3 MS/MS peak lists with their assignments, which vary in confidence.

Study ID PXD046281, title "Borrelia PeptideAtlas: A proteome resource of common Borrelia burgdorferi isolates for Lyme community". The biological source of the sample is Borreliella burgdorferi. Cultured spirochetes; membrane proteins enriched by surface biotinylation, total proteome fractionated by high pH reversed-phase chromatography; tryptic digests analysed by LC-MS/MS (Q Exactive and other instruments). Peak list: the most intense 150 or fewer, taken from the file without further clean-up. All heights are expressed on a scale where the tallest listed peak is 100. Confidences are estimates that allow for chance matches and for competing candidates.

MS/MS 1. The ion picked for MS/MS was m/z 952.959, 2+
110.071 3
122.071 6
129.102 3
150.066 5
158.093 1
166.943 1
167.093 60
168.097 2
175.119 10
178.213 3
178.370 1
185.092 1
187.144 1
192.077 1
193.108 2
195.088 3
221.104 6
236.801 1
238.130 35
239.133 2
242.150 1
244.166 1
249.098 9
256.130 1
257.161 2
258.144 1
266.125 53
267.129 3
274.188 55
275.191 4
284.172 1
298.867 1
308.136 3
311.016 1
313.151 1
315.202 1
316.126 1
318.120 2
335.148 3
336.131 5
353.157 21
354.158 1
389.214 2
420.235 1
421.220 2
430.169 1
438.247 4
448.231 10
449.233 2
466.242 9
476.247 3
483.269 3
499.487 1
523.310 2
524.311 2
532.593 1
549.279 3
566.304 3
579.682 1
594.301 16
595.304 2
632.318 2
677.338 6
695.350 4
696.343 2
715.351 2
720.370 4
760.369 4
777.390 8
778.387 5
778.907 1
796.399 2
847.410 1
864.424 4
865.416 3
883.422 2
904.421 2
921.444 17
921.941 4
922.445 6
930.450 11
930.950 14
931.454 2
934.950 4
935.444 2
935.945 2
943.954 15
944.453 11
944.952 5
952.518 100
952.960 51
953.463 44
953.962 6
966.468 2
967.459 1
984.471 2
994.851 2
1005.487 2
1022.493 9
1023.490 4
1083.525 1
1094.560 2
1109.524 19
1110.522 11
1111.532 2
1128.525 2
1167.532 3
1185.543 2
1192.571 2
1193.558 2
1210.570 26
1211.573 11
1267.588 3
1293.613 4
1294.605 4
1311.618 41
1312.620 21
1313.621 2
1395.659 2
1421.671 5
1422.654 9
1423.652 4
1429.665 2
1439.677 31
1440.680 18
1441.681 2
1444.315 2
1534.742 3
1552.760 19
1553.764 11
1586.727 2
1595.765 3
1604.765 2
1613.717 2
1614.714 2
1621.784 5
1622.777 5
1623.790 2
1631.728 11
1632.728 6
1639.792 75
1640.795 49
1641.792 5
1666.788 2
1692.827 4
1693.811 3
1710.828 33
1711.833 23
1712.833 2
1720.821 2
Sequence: unknown

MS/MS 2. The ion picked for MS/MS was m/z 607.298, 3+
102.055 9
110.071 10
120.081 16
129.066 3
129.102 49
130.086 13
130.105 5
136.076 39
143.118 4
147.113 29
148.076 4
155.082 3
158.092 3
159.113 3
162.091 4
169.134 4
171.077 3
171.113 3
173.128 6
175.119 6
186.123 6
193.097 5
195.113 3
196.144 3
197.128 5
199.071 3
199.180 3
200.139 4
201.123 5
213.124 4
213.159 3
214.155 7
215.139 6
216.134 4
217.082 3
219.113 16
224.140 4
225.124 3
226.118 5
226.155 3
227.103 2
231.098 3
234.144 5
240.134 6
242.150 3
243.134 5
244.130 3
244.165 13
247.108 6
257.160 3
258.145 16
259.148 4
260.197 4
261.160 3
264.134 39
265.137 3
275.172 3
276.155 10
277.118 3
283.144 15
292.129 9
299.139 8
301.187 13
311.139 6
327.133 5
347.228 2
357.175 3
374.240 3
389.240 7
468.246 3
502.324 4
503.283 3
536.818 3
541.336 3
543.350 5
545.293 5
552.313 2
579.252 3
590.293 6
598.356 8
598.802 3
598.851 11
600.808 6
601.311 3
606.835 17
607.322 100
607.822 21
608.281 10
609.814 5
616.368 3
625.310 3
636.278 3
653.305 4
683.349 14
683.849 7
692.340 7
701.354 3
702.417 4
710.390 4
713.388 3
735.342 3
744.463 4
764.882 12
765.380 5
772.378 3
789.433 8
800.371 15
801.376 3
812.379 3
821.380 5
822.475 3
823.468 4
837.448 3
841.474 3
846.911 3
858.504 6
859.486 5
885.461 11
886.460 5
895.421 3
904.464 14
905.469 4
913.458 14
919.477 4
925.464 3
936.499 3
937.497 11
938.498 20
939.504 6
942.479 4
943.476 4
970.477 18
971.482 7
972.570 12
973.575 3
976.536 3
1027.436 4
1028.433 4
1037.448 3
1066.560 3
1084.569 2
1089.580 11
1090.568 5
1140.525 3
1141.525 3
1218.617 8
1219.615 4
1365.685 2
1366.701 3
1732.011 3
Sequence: no peptide assigned

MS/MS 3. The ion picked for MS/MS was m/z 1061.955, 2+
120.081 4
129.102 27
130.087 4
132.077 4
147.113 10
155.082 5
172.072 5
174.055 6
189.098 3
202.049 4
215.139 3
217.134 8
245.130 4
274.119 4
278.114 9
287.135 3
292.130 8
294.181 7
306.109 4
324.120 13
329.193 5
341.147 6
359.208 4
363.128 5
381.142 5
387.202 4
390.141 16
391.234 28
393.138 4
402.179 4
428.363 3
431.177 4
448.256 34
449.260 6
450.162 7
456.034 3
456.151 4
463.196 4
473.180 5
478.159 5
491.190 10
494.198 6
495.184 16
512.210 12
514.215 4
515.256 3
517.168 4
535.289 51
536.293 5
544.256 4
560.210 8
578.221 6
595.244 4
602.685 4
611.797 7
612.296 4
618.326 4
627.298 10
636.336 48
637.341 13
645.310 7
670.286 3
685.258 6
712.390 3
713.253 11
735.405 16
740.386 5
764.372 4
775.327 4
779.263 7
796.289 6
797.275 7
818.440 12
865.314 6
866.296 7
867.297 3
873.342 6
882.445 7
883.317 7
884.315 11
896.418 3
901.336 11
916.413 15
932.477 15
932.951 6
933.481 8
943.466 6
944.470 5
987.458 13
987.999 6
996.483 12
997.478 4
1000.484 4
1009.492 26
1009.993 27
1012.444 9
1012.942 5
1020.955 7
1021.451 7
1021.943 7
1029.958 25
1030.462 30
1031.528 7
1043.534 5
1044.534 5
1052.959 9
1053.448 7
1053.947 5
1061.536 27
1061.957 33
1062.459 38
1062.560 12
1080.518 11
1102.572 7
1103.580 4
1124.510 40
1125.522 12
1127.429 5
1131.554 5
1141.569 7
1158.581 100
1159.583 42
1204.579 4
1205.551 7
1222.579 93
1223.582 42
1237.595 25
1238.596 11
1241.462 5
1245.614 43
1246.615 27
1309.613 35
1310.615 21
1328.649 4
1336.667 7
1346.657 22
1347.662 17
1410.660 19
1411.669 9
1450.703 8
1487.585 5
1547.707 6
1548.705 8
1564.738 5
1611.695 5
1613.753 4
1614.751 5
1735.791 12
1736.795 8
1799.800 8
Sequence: no reliable match